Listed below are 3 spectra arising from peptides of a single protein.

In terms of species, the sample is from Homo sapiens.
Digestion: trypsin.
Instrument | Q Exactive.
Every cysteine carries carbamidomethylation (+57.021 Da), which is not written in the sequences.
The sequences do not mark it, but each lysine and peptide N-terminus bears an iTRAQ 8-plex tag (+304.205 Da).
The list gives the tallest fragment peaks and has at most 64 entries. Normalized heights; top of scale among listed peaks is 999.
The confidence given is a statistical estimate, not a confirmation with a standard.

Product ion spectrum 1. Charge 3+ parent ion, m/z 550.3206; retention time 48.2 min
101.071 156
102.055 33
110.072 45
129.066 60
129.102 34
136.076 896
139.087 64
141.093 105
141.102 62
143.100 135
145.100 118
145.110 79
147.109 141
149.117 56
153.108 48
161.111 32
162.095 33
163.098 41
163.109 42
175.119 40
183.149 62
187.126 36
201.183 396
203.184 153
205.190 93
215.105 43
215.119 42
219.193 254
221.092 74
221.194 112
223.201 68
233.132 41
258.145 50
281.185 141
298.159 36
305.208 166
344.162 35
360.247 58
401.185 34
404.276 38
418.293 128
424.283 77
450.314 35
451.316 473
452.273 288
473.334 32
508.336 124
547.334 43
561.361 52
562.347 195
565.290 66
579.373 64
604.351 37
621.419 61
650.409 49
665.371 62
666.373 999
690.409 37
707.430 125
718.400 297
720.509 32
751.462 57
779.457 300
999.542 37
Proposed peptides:
#1 FVDLYGAQK - firm
Assigned peaks: 451.316 y1 +K, 579.373 y2 +Q, 650.409 y3 +A, 707.430 y4 +G, 452.273 b1 +F, 666.373 b3 +VD, 779.457 b4 +L, 999.542 b6 +YG, 561.361 y2-H2O, 562.347 y2-NH3, 690.409 y4-NH3, 424.283 a1, 751.462 a4, 129.066 int(GA), 221.092 int(YG), 101.071 Q immonium, 136.076 Y immonium, 305.208 intact tag

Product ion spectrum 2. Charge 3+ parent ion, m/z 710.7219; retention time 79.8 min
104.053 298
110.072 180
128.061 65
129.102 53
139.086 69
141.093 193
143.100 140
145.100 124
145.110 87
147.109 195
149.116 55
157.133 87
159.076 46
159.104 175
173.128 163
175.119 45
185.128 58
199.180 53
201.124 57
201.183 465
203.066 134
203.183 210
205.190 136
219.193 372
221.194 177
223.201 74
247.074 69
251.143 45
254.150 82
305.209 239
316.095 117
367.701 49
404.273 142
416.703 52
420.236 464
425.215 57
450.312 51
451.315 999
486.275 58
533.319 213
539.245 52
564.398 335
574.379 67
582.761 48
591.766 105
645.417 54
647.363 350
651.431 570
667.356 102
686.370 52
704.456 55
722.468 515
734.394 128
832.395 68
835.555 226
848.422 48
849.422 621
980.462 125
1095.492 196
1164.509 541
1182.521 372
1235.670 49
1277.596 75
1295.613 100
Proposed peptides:
#1 DLNSDMDSILASLK - firm
Assigned peaks: 451.315 y1 +K, 564.398 y2 +L, 651.431 y3 +S, 722.468 y4 +A, 835.555 y5 +L, 420.236 b1 +D, 533.319 b2 +L, 647.363 b3 +N, 734.394 b4 +S, 849.422 b5 +D, 980.462 b6 +M, 1095.492 b7 +D, 1182.521 b8 +S, 1295.613 b9 +I, 704.456 y4-H2O, 832.395 b5-NH3, 1164.509 b8-H2O, 1277.596 b9-H2O, 157.133 int(LA-CO), 159.076 int(AS), 173.128 int(SI-CO), 185.128 int(LA), 201.124 int(SI), 203.066 int(SD), 247.074 int(DM), 104.053 M immonium, 305.209 intact tag

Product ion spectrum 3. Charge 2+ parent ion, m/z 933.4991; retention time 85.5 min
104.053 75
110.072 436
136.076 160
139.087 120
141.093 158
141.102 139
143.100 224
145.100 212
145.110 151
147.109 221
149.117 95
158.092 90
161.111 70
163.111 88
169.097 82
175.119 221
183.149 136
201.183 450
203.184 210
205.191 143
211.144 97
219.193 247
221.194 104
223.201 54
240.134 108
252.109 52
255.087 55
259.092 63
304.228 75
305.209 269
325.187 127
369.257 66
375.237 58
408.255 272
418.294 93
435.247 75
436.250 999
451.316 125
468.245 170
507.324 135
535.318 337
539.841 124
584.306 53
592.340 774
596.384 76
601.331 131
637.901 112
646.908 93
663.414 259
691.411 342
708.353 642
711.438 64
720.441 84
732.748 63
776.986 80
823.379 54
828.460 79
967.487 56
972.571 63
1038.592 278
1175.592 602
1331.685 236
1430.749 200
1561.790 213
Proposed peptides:
#1 MVGVPAALDMMLTGR - firm
Assigned peaks: 175.119 y1 +R, 708.353 y6, 823.379 y7 +D, 1175.592 y11, 1331.685 y13 +GV, 1430.749 y14 +V, 436.250 b1 +M, 535.318 b2 +V, 592.340 b3 +G, 691.411 b4 +V, 158.092 y1-NH3, 408.255 a1, 507.324 a2, 663.414 a4, 141.102 int(PA-CO), 169.097 int(PA), 240.134 int(PAA), 325.187 int(GVPA), 468.245 int(PAALD), 104.053 M immonium

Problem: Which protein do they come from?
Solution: Trifunctional enzyme subunit alpha, mitochondrial (HADHA, P40939).

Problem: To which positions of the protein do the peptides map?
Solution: MVGVPAALDMMLTGR (191-205), DLNSDMDSILASLK (647-660), FVDLYGAQK (720-728).

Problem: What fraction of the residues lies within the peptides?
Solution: 38 of 763 residues (5%).